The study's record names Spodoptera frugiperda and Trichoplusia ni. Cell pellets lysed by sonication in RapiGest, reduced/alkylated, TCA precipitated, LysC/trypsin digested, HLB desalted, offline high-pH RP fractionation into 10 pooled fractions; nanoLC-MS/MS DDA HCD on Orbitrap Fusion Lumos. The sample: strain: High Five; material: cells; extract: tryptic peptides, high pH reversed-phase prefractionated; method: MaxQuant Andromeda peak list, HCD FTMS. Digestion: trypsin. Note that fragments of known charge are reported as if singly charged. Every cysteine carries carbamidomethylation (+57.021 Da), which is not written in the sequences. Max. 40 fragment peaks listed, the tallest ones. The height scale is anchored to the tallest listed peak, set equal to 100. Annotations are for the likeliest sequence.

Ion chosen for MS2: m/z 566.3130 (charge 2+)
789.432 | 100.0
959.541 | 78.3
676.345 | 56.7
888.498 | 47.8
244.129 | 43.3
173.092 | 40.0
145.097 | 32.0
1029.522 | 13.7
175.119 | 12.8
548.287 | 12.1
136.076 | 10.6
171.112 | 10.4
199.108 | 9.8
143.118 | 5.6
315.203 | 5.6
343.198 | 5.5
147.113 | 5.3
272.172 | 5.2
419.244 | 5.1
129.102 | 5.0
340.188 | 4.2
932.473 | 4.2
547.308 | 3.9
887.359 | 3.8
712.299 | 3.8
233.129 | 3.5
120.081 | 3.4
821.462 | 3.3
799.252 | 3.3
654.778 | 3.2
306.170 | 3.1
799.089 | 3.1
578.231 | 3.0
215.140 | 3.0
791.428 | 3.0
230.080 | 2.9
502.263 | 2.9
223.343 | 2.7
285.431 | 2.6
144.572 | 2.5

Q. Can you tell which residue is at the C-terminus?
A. Arginine, written R.

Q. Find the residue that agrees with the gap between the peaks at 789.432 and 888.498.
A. Gap: 99.066 | Match: valine (V) | Residue mass: 99.068

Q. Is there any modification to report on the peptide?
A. No, none.

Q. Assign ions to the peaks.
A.
m/z 175.119: y1 +R
m/z 419.244: y3 +ML
m/z 548.287: y4 +E
m/z 676.345: y5 +Q
m/z 789.432: y6 +I
m/z 888.498: y7 +V
m/z 959.541: y8 +A
m/z 173.092: b2 +TA
m/z 244.129: b3 +A
m/z 343.198: b4 +V
m/z 145.097: a2
m/z 315.203: a4
m/z 143.118: int. AV-CO
m/z 171.112: int. AV

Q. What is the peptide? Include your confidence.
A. TAAVIQEMLR, 99%

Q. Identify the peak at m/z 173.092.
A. m/z 173.092 is due to b2, that is, the first 2 residues (TA), charge 1+.

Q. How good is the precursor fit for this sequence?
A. The computed m/z is 566.3132; the error is therefore -0.3 ppm.

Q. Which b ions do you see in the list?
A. b2, b3 and b4.